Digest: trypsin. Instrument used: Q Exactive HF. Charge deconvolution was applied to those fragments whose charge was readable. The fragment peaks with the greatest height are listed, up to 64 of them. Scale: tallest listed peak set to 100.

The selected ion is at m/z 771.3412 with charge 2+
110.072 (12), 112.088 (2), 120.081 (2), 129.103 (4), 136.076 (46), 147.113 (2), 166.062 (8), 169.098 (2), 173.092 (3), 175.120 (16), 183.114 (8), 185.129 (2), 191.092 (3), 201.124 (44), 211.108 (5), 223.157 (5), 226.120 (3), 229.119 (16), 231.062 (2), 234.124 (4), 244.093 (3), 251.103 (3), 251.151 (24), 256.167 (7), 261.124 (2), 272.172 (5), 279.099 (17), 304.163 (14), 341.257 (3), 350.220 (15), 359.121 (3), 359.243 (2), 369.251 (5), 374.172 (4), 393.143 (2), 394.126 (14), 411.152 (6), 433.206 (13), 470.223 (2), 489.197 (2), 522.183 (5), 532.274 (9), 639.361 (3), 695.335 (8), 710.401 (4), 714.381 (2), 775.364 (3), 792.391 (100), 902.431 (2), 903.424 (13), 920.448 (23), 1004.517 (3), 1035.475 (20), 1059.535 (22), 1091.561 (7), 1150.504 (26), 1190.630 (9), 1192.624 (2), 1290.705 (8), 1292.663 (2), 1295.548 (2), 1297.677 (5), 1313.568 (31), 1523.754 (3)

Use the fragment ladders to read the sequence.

Precursor (2+) at m/z 771.3412: neutral mass 1540.668 Da.

From the C-terminus, the y series, with water plus one proton (19.018) as its origin:
y1 175.120: +156.102 = R
y2 304.163: +129.043 = E
y3 433.206: +129.043 = E
y4 532.274: +99.068 = V
y5 695.335: +163.061 = Y
y6 792.391: +97.056 = P
y7 920.448: +128.057 = Q
y8 1035.475: +115.027 = D
y9 1150.504: +115.029 = D
y10 1313.568: +163.064 = Y
Remainder from the last y ion to MH+: 228.11 = a gap that could be D + L/I, or E + V, or M + P

What the steps support is (228.11 Da)YDDQPYVEER; they leave the rest open.

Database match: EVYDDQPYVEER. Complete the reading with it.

The gap of 228.11 is EV, calculated 228.111.
Calculated mass 1540.668 Da; observed 1540.668 Da.

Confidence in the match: 99%
Peak annotations:
m/z 112.09: immonium R-17
m/z 136.08: immonium Y
m/z 175.12: y1
m/z 201.12: a2
m/z 211.11: b2-18
m/z 226.12: QP internal
m/z 229.12: b2
m/z 231.06: DD internal
m/z 244.09: DQ internal
m/z 251.10: YD-28 internal
m/z 261.12: PY internal
m/z 279.10: YD internal
m/z 304.16: y2
m/z 359.12: DDQ internal
m/z 374.17: b3-18
m/z 394.13: YDD internal
m/z 433.21: y3
m/z 489.20: b4-18
m/z 522.18: YDDQ internal
m/z 532.27: y4
m/z 695.34: y5
m/z 775.36: y6-17
m/z 792.39: y6
m/z 902.43: y7-18
m/z 903.42: y7-17
m/z 920.45: y7
m/z 1035.48: y8
m/z 1150.50: y9
m/z 1295.55: y10-18
m/z 1313.57: y10